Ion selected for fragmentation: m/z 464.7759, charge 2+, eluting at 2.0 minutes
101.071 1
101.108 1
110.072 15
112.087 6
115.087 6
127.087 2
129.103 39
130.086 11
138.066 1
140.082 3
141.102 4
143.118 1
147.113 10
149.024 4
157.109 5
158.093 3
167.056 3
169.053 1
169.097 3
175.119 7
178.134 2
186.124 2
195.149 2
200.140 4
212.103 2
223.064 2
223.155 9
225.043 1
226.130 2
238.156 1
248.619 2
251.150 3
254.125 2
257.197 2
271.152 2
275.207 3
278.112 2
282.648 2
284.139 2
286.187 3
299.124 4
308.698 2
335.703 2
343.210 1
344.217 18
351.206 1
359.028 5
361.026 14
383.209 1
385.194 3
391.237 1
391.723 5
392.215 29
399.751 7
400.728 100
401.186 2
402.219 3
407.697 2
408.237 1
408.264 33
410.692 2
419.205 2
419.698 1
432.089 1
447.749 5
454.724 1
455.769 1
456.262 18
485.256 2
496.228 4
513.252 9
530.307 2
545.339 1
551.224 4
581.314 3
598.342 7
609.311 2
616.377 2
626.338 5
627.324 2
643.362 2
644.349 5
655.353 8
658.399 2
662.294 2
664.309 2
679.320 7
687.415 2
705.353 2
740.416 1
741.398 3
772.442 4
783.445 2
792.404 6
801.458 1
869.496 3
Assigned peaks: 101.07 is imm. Q | 101.11 is imm. K | 112.09 is imm. R-NH3 | 129.10 is y1-H2O+ | 130.09 is y1-NH3+ | 147.11 is y1+ | 248.62 is b4-NH3++ | 254.13 is b2-NH3+ | 271.15 is b2+ | 286.19 is y2-NH3+ | 383.21 is b6-NH3++ | 385.19 is b3+ | 391.72 is b6++ | 455.77 is precursor-H2O++ | 456.26 is precursor-NH3++ | 485.26 is a4+ | 496.23 is b4-NH3+ | 513.25 is b4+ | 598.34 is a5+ | 609.31 is b5-NH3+ | 626.34 is b5+ | 658.40 is y5+ | 772.44 is y6+
ID: RNNQIRK
Confidence: very high, 99%
Other contenders: none close
Elemental formula: C37H69N17O11 | Calculated mass: 927.5362 Da | Intensity explained: 26% | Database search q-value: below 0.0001 | Stretches of unproven order: none

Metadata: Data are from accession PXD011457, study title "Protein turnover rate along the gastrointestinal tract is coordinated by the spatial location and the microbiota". This one is from Mus musculus. Sample conditions: fraction: SAX fraction pH 11. The proteins had been digested by trypsin. Fragmented using HCD.